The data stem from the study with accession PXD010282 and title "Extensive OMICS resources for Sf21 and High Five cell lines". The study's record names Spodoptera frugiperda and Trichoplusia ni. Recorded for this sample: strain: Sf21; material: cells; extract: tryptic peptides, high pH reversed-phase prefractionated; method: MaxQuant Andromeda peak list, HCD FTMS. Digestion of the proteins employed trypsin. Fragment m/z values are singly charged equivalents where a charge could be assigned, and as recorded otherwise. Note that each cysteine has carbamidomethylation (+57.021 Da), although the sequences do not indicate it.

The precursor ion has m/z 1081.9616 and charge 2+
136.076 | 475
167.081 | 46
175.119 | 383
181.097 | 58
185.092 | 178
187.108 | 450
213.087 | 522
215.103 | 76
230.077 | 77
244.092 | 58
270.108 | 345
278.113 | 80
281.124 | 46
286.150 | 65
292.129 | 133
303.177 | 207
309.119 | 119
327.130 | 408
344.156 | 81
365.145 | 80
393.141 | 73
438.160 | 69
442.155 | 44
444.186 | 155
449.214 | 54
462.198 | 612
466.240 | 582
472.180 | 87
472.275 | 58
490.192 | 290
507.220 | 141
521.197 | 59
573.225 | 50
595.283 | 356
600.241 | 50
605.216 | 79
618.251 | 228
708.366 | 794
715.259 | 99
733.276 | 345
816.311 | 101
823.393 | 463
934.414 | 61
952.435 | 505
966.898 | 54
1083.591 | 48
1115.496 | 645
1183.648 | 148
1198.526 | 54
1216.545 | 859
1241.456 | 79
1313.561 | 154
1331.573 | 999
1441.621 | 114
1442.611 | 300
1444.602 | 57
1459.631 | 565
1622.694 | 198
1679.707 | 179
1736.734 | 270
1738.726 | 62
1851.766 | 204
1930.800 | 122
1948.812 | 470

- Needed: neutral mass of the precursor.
  Evaluating 2 × (m/z − 1.00728) gives 2161.909 Da.

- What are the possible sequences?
  DVPDGGYQDTYEDLEYQR
Posterior probability: 0.99

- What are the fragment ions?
  136.076: Y immonium, 175.119: y1, 185.092: internal-PD-CO, 187.108: a2, 213.087: internal-PD, 215.103: b2, 230.077: internal-DGG, 244.092: internal-QD, 270.108: internal-PDG, 278.113: internal-GGY, 286.150: y2-NH3, 292.129: internal-YQ, 303.177: y2, 327.130: internal-PDGG, 393.141: internal-DGGY, 449.214: y3-NH3, 466.240: y3, 490.192: internal-PDGGY, 595.283: y4, 618.251: internal-PDGGYQ, 708.366: y5, 823.393: y6, 952.435: y7, 1115.496: y8, 1198.526: y9-H2O, 1216.545: y9, 1313.561: y10-H2O, 1331.573: y10, 1441.621: y11-H2O, 1442.611: y11-NH3, 1459.631: y11, 1622.694: y12, 1679.707: y13, 1736.734: y14, 1851.766: y15, 1930.800: y16-H2O, 1948.812: y16

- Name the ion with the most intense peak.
  The peak at m/z 1331.573 is assigned to y10, which represents the last 10 residues (DTYEDLEYQR), charge 1+.

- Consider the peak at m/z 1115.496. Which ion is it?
  That's y8 at m/z 1115.496, in other words the last 8 residues (YEDLEYQR), charge 1+.

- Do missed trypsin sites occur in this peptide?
  Count: 0.